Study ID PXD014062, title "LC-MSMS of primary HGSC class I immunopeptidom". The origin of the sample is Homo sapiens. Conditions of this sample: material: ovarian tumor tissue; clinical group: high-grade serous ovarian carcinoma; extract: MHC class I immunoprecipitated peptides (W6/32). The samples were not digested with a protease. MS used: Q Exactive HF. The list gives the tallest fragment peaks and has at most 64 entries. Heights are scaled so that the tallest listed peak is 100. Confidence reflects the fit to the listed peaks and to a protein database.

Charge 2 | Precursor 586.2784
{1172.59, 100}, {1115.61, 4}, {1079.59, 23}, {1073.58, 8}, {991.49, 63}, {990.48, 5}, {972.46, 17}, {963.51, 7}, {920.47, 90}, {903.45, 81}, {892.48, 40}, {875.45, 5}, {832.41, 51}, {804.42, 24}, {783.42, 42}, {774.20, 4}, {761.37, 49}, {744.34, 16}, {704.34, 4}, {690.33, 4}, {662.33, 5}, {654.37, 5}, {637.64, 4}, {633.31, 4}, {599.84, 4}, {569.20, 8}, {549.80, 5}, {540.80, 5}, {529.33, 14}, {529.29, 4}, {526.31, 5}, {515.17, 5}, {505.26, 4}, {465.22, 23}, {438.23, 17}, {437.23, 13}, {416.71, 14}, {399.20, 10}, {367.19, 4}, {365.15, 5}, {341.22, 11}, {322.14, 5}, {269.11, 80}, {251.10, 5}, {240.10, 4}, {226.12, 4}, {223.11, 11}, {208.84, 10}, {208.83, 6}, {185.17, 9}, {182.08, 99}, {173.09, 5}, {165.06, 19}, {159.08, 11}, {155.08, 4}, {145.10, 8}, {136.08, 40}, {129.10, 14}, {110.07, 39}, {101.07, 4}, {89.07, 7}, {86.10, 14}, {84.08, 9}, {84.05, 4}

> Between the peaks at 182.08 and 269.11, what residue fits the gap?
Here the gap is 87.03, a match for serine (S) with its residue mass of 87.03.

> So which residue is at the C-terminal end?
Residue: tyrosine (Y).

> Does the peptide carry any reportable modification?
No modification to report.

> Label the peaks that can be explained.
m/z 84.05: immonium Q-NH3
m/z 101.07: immonium Q
m/z 110.07: immonium H
m/z 136.08: immonium Y
m/z 159.08: internal AS
m/z 182.08: y1
m/z 226.12: internal PQ
m/z 251.10: y2-H2O
m/z 269.11: y2
m/z 322.14: y3-H2O
m/z 416.71: b8^2
m/z 437.23: a4
m/z 465.22: b4
m/z 662.33: a6
m/z 690.33: b6
m/z 744.34: b7-NH3
m/z 761.37: b7
m/z 804.42: a8
m/z 832.41: b8
m/z 875.45: a9
m/z 903.45: b9
m/z 972.46: y9
m/z 990.48: b10

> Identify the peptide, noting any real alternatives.
1. AQQHPQAAASY: secure, 99%
Another precursor seems to contribute: RQLQQEHAY/2 at m/z 586.79, with b4 526.31, b5 654.37, b6 783.42, b7 920.47